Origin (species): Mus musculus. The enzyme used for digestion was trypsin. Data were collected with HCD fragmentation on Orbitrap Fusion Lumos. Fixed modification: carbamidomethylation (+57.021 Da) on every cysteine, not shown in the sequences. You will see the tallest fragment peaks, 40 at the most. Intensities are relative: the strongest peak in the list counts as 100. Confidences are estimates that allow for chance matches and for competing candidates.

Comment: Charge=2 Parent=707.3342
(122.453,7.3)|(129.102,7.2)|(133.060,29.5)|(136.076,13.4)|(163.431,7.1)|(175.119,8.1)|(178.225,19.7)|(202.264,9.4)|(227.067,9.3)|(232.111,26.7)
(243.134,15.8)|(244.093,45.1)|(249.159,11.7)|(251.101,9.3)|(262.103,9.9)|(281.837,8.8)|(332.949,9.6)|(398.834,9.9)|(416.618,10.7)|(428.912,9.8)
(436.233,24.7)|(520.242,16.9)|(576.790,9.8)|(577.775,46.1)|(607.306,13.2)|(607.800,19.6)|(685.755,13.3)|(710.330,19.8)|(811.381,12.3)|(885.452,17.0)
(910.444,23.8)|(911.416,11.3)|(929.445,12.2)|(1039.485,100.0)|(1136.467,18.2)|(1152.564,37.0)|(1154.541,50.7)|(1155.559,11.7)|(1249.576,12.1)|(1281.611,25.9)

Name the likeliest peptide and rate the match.
- SGTNNHVTVEIEN (almost certain, 99%)

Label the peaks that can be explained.
y1: 133.060
y2: 262.103
b7: 710.330
b8: 811.381
b9: 910.444
b10: 1039.485
b10^2: 520.242
b11: 1152.564
b11^2: 576.790
b12: 1281.611
y2-18: 244.093
internal-EI: 243.134

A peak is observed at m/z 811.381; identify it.
Peak m/z 811.381 -> b8: the first 8 residues (SGTNNHVT), charge 1+.

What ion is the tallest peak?
The annotation at m/z 1039.485 is b10, which stands for the first 10 residues (SGTNNHVTVE), charge 1+.

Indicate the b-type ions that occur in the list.
b7, b8, b9, b10, b11 and b12.

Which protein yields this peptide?
Palmitoyltransferase ZDHHC20 (Zdhhc20, Q5Y5T1), residues 368 to 380.